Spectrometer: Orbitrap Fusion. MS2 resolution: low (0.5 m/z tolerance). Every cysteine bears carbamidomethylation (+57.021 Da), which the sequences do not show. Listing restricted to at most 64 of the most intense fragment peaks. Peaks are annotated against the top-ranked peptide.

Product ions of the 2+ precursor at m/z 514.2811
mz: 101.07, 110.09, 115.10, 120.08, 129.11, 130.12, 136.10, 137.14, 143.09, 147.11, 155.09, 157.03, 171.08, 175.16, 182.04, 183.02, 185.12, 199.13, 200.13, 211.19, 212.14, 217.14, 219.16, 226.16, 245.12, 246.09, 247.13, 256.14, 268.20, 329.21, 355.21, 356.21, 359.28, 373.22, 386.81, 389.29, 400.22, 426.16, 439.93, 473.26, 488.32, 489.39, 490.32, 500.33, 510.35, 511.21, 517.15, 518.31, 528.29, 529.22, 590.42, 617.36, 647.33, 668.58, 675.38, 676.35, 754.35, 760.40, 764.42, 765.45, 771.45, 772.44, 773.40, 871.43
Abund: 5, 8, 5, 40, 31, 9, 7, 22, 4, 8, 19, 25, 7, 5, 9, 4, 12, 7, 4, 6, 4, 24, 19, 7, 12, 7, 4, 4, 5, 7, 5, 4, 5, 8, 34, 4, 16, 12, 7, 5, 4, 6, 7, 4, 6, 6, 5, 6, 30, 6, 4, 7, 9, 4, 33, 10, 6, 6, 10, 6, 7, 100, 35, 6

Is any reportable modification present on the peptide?
Yes (a heavy SILAC label on R10).

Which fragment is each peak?
185.12 = y1 +R(+10.01) | 329.21 = y3 +GS | 400.22 = y4 +A | 528.29 = y5 +Q | 675.38 = y6 +F | 772.44 = y7 +P | 386.81 = y7++ | 871.43 = y8 +V | 157.03 = b2 +GV | 256.14 = b3 +V | 500.33 = b5 +PF | 510.35 = y5-H2O | 754.35 = y7-H2O | 129.11 = a2 | 120.08 = immonium F | 529.22 = y5 isotope | 676.35 = y6 isotope | 773.40 = y7 isotope

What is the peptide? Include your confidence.
1. GVVPFQAGSR(+10.01) (prob. 99%)

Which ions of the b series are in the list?
b2, b3 and b5.

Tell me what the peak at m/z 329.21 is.
Identity of m/z 329.21: y3 - the last 3 residues (GSR), charge 1+.